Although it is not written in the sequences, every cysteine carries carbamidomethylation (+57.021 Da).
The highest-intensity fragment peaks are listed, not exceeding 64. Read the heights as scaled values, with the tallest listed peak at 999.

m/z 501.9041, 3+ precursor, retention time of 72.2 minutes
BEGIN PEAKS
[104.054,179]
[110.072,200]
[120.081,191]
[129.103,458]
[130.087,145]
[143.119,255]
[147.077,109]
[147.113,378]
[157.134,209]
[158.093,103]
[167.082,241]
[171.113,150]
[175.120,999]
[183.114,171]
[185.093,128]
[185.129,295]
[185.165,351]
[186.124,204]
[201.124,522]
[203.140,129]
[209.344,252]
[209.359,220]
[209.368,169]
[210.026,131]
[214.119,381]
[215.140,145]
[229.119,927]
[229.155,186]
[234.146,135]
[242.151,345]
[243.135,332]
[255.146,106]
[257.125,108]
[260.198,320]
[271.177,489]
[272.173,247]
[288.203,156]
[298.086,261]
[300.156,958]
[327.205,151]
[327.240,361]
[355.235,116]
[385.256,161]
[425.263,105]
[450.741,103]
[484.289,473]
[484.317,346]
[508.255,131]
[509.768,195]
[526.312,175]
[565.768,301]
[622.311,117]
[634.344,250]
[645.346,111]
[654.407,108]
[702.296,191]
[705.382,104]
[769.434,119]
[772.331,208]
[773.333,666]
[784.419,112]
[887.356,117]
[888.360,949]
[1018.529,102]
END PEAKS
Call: EMIDDMDKTHLR (99%)
Modified residues: none | Mass error: +3.1 ppm | Cleavages seen: 10 of 11 | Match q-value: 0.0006 | Protein's organism: Drosophila melanogaster | Measured neutral mass: 1502.690 Da | Order not shown by the fragments: E1-M2
Explained peaks: 175.120 -> y1, 271.177 -> y2-NH3, 565.768 -> y9²⁺, 110.072 -> imm. H, 104.054 -> imm. M, 526.312 -> y4, 288.203 -> y2, 508.255 -> y8²⁺, 769.434 -> y6, 622.311 -> y10²⁺, 654.407 -> y5, 255.146 -> y4-NH3²⁺, 425.263 -> y3, 450.741 -> y7²⁺, 158.093 -> y1-NH3

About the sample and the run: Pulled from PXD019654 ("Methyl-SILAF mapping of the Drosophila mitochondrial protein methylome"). Organism: Drosophila melanogaster. The proteins had been digested by trypsin. MS2 fragmentation method: HCD.